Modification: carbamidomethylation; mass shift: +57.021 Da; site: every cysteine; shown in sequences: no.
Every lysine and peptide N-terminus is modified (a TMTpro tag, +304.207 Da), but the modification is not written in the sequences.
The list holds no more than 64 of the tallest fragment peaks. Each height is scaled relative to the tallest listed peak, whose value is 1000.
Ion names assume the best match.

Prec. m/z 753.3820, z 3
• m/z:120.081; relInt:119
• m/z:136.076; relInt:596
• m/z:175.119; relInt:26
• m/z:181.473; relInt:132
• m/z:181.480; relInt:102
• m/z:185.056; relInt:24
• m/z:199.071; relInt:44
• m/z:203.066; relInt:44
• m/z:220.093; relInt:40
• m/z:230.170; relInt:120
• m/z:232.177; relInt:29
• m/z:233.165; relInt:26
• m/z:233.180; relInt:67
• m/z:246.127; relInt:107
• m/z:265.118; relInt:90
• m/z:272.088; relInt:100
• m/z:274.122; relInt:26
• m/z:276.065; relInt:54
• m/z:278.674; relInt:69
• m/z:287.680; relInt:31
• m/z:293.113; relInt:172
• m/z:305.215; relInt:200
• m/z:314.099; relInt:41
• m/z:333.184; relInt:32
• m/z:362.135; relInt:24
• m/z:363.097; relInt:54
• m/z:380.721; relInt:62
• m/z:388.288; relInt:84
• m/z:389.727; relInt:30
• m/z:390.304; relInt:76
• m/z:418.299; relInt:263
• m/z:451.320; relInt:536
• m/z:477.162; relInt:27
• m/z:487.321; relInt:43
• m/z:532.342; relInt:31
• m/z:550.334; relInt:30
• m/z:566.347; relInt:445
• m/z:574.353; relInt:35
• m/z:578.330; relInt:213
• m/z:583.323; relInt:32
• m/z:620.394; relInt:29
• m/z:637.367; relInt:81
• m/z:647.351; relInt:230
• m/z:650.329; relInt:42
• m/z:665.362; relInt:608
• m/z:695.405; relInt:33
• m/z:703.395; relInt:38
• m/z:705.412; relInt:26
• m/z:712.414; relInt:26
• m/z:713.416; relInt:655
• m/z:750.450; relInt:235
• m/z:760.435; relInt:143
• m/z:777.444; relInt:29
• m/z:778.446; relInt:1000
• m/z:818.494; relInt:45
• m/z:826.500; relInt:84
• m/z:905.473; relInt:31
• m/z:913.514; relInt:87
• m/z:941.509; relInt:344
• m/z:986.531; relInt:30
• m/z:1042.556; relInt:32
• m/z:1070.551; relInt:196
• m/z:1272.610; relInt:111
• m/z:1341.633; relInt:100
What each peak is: y1 +K 451.320, y2 +D 566.347, y3 +F 713.416, y4 +I 826.500, y5 +C 986.531, b1 +L 418.299, b2 +C 578.330, b3 +S 665.362, b4 +L 778.446, b5 +Y 941.509, b6 +E 1070.551, b8 +SD 1272.610, y3-H2O 695.405, b3-H2O 647.351, b4-H2O 760.435, a1 390.304, a2 550.334, a3 637.367, a4 750.450, a5 913.514, a6 1042.556, internal SD-H2O 185.056, internal SD 203.066, internal CI-CO 246.127, internal YE-CO 265.118, internal CI 274.122, internal DC 276.065, internal YE 293.113, internal SDC 363.097, imm F 120.081, imm Y 136.076, whole tag 305.215
Sequences that fit:
1) LCSLYESDCIFDK, very high
Modified residues: only the fixed ones | Molecular formula: C87[13C]14H158N18[15N]4O31S2 | Monoisotopic mass: 2257.1256 Da | Precursor mass error: -0.6 ppm | Intensity explained: 81% | Cleavages seen: 11 of 12 | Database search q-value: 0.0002 | Source protein: Serine/threonine-protein phosphatase 2A 55 kDa regulatory subunit B gamma isoform (Ppp2r2c, Q8BG02) | Residues: 329-341 | Protein's organism: Mus musculus

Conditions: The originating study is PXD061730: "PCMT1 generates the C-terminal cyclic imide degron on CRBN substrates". Organisms in this study: Homo sapiens and Mus musculus. Recorded for this sample: run type: fraction series; material: hippocampus; tmt channels: wild type and Crbn knockout mice (4 each); fraction: 10. Protein digestion was performed with trypsin. Instrument: Orbitrap Eclipse; fragmentation: HCD.